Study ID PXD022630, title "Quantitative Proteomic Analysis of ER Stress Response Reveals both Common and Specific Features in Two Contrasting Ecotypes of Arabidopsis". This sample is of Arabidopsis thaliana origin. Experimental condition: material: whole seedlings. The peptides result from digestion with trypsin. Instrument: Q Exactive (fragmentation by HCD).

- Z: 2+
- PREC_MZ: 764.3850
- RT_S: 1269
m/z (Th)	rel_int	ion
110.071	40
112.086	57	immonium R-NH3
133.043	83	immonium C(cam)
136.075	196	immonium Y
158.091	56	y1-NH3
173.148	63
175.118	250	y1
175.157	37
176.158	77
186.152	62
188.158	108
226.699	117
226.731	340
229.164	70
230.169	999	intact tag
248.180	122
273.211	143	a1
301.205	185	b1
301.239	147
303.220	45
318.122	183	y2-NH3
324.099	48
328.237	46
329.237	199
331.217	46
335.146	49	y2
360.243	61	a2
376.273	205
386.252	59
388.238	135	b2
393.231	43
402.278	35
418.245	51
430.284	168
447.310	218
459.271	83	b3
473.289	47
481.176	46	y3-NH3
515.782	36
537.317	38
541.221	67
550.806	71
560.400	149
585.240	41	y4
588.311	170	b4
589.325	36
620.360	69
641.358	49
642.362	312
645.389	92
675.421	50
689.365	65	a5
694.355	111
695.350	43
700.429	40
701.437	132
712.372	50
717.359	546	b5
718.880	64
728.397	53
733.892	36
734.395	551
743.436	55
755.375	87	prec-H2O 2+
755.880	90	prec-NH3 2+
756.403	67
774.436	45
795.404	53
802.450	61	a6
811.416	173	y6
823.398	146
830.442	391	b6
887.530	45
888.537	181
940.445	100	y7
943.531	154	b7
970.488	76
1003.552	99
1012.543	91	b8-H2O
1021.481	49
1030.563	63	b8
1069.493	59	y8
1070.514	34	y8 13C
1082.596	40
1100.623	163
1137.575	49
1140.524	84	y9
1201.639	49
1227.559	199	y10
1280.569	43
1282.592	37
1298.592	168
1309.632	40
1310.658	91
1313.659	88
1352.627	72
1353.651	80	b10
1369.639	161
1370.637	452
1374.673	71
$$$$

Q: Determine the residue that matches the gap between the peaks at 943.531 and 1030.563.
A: Difference 87.032, in line with serine (S) (residue mass 87.032).

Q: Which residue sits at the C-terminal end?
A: It is arginine (R).

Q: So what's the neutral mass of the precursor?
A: By the relation M = (m/z − 1.00728) × 2, M is 1526.755 Da.

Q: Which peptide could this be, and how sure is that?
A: (tmt)-ASAEELISYC(cam)R
Certainty: 99%
Other possibilities: -

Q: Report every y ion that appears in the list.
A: y1, y2, y4, y6, y7, y8, y9 and y10.

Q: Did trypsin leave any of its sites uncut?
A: No.

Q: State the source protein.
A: Butanoate--CoA ligase AAE1 (AAE1, F4HUK6), residues 498 to 508 (not unique: other genes encoding it, 4).

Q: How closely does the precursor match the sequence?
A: The mass error is -3.1 ppm, as the calculated m/z is 764.3874.